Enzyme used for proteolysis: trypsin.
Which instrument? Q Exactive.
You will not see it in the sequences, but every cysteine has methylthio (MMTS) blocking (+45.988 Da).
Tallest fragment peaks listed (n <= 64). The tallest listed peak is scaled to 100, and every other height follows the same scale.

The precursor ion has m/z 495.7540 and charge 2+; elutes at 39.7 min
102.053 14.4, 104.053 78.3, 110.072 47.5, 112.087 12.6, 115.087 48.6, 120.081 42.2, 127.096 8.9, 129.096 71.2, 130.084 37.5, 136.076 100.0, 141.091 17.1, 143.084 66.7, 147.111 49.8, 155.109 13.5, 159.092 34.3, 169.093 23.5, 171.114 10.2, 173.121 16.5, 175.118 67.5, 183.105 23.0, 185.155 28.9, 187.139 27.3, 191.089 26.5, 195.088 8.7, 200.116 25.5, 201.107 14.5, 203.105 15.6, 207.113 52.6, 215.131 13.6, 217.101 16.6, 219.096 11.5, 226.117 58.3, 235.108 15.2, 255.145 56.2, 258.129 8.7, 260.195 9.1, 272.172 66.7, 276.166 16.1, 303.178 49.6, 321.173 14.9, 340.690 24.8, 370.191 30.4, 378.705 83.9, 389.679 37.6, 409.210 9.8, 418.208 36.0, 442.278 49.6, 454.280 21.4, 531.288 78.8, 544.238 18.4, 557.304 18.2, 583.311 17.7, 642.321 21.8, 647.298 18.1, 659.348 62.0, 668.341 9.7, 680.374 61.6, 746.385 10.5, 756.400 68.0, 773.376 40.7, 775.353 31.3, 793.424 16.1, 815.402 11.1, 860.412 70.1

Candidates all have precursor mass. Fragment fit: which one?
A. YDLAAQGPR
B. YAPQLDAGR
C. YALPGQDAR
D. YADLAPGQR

Best fit: B
Matched b and y ions per candidate: 2 for A, 8 for B, 4 for C and 5 for D.

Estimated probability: 99%
Peak identities: y1 at 175.118 | y3 at 303.178 | y4 at 418.208 | y5 at 531.288 | y6 at 659.348 | y7 at 756.400 | y7 2+ at 378.705 | b2 at 235.108 | y6-NH3 at 642.321 | y6-H2O 2+ at 321.173 | y7-NH3 2+ at 370.191 | a2 at 207.113 | imm(R-NH3) at 112.087 | imm(Y) at 136.076